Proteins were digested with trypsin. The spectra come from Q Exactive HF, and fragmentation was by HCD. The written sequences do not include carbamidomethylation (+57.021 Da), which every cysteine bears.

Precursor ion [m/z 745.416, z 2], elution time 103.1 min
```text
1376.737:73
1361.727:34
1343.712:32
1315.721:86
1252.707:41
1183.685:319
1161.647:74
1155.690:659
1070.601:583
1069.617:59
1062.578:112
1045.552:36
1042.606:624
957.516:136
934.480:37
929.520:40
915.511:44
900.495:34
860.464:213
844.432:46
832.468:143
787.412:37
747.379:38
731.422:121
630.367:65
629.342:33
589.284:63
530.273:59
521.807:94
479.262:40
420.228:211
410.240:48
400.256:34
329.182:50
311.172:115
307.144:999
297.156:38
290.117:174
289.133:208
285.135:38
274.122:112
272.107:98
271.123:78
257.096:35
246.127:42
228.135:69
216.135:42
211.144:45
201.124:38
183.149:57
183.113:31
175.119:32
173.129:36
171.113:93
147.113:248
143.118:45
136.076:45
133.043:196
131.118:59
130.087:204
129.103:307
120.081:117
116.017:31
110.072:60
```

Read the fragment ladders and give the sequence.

Precursor neutral mass is 1488.817 Da (m/z 745.416, charge state 2+).

The y ions, taken from the C-terminus, build up from water plus a proton (19.018):
y1 147.113: +128.095 = K
y2 307.144: +160.031 = C(+57.02)
y3 420.228: +113.084 = L/I
y5 630.367: +210.139 = perhaps L/I + P (order unknown)
y7 915.511: +285.144 = perhaps E + R, or V + W (order unknown)
y8 1062.578: +147.067 = F
y9 1161.647: +99.069 = V
y(n) 1376.737: +215.090 = perhaps N + T, or Q + S (order unknown)
Intact peptide (MH+) less the final y ion: 113.09 = L/I

Reading from the N-terminal end, the b series starts at a proton (1.007):
b2 171.113: +170.106 = perhaps A + V, or G + L/I (order unknown)
b3 228.135: +57.022 = G
b4 329.182: +101.047 = T
b(n) 731.422: +402.240 = a gap, not read here
b(n) 860.464: +129.042 = E
b(n) 957.516: +97.052 = P
b(n) 1070.601: +113.085 = L/I
b(n) 1183.685: +113.084 = L/I
b(n) 1343.712: +160.027 = C(+57.02)
What remains between the final b ion and the whole peptide (MH+, less water)? 128.10 = K

The complement of y 1376.737 lies 57.02 from b 171.113: G
The complement of y 915.511 lies 156.10 from b 731.422: R

The peptide LGGTVFREPIICK is the match, with a theoretical mass of 1488.812 Da. Note that the steps do not separate L from I.

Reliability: near certain
Matched peaks:
ion	m/z
y2	307.144
a11	1155.690
a10	1042.606
b10	1070.601
b11	1183.685
y1-H2O	129.103
y1	147.113
b8	860.464
y3	420.228
y2-H2O	289.133
y1-NH3	130.087
imm(C(cam))	133.043
y2-NH3	290.117
a8	832.468
b9	957.516
b7	731.422
imm(F)	120.081
b4-H2O	311.172
int. IC	274.122
y8	1062.578
b2	171.113
a12	1315.721
y9	1161.647
y12	1376.737
b3	228.135
y5	630.367
int. FREP	530.273
int. PI-CO	183.149
b4	329.182
b5-H2O	410.240
int. PI	211.144
a2	143.118
y7	915.511
int. IC-CO	246.127
a9	929.520
b9++	479.262
int. TV	201.124
y8-NH3	1045.552
int. TV-CO	173.129
b12	1343.712
int. TV-H2O	183.113